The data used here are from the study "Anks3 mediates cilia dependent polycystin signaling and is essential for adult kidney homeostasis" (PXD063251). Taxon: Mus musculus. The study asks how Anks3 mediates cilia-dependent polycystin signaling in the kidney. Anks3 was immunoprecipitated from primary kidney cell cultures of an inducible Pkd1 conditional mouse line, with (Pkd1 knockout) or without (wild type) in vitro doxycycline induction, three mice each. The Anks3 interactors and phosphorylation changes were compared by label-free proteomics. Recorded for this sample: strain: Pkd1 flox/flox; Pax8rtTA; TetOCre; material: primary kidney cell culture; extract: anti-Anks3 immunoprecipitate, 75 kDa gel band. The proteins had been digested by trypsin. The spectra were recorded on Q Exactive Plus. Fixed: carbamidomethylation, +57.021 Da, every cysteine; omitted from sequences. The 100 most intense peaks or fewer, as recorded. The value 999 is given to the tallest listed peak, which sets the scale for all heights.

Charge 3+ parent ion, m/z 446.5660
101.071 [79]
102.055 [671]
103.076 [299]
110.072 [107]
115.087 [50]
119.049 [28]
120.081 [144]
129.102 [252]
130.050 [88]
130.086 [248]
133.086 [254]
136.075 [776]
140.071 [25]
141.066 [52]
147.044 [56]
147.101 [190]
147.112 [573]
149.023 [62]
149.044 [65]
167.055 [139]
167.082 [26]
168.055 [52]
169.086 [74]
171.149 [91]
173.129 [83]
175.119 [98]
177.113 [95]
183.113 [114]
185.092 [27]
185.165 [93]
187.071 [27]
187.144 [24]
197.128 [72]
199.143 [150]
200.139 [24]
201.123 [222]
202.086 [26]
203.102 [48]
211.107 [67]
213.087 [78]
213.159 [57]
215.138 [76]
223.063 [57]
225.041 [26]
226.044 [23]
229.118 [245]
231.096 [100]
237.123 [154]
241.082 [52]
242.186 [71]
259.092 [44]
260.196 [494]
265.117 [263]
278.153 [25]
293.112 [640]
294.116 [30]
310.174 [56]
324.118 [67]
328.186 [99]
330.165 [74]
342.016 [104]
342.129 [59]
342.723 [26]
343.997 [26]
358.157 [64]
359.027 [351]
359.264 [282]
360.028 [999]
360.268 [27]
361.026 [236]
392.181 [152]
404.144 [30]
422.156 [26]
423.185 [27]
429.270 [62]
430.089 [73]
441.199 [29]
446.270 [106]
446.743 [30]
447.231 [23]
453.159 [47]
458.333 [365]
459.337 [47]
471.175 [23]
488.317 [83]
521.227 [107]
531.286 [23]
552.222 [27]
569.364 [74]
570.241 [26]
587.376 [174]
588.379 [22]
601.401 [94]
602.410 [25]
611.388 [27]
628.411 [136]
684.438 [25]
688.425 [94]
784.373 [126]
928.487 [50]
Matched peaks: {"147.112": "y1", "260.196": "y2", "359.264": "y3", "458.333": "y4", "587.376": "y5", "688.425": "y6", "293.112": "b2", "392.181": "b3", "521.227": "b4", "129.102": "y1-H2O", "130.086": "y1-NH3", "242.186": "y2-H2O", "569.364": "y5-H2O", "928.487": "y8-H2O", "265.117": "a2", "310.174": "int. EVV-H2O", "328.186": "int. EVV", "330.165": "int. TEV", "358.157": "int. EVE", "102.055": "imm E", "136.075": "imm Y", "294.116": "b2+i", "360.268": "y3+i", "459.337": "y4+i", "588.379": "y5+i"}
Putative peptide: YEVEETEVVIK
Chance of being right: 0.99
Not ruled out: none found
Mods: none | Elemental formula: C60H96N12O22 | Calculated monoisotopic mass: 1336.6762 Da | Precursor error: -0.0 ppm | Protein match: Caldesmon 1 (Cald1, E9QA15) | Position in protein: 160-170 | Measured neutral mass: 1336.676 Da | Stretches of unproven order: Y1-E2